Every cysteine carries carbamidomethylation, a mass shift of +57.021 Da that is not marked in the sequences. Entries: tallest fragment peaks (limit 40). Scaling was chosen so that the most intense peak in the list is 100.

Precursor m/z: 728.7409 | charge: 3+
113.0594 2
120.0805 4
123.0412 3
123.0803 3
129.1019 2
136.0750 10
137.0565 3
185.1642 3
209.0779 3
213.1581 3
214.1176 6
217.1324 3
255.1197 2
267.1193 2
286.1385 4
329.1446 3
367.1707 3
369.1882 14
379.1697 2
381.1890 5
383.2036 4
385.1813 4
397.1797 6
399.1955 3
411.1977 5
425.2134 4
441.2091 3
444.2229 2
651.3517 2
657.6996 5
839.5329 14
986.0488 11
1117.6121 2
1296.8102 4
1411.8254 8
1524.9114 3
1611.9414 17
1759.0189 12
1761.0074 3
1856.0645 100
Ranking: {"[Carbamyl]-GIDPFSLDALAKEGIVALRR": 0.35, "none of these": 0.65}
Fragment annotation:
1296.8102 y12
1411.8254 y13
1524.9114 y14
1611.9414 y15
1759.0189 y16
1856.0645 y17
986.0488 y18++
657.6996 y18+++
214.1176 b2
329.1446 b3
185.1642 internal-IV-CO
213.1581 internal-IV
120.0805 Imm-F

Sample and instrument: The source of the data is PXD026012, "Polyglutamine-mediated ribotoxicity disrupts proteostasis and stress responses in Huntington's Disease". The study's record names Homo sapiens and Mus musculus. Recorded for this sample: method: HCD, Orbitrap MS/MS peak list (MaxQuant). The peptides result from digestion with trypsin. Processing: isotope clusters collapsed and converted to charge 1; other peaks left as measured.